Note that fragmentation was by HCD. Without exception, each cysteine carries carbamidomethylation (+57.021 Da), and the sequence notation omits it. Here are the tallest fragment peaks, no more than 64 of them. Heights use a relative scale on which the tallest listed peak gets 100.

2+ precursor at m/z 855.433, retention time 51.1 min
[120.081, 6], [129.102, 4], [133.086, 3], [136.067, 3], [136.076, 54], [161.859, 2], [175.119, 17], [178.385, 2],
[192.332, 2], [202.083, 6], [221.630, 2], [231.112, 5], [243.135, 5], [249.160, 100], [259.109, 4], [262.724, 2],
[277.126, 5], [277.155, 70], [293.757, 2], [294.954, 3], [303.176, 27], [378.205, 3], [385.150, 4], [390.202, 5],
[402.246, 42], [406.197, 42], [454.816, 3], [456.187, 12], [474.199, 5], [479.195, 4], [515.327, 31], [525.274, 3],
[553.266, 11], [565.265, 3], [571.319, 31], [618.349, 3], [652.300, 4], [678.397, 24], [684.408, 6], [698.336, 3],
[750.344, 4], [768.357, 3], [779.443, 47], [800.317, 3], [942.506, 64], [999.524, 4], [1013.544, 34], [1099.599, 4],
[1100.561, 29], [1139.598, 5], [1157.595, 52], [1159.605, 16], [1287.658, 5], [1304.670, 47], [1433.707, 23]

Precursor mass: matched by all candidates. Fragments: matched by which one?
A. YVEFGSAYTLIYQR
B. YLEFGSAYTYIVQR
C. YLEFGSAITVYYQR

YLEFGSAYTYIVQR (B). Matching b and y ions: 2 for A, 15 for B and 12 for C.

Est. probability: 99%
Peak annotations: y1 (175.119), y2 (303.176), y3 (402.246), y4 (515.327), y5 (678.397), y6 (779.443), y7 (942.506), y8 (1013.544), y10 (1157.595), y11 (1304.670), y12 (1433.707), b2 (277.155), b3 (406.197), b4 (553.266), b7 (768.357), b7-H2O (750.344), a2 (249.160), a3 (378.205), a4 (525.274), internal-LE (243.135), internal-LEF (390.202), imm. F (120.081), imm. Y (136.076)